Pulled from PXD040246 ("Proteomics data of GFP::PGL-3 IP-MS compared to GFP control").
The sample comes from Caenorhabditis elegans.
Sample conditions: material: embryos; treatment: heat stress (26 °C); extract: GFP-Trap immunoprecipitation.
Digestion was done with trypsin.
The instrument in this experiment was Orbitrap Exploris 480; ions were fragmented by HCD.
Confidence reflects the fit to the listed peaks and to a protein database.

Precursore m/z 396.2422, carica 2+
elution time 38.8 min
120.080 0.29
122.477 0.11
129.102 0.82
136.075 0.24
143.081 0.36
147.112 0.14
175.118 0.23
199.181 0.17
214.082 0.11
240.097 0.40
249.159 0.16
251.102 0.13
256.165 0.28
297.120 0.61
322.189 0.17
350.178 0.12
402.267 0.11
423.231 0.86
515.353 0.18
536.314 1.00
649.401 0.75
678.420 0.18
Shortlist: {"AALLTFR": "confident, 99%"}
Matched intensity: 53%; Bonds covered: 5 of 6; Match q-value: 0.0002; Neutral mass: 790.470 Da; Stretches of unproven order: none
Annotated peaks: 175.118 (y1), 322.189 (y2), 423.231 (y3), 536.314 (y4), 649.401 (y5), 143.081 (b2), 256.165 (b3), 120.080 (imm F)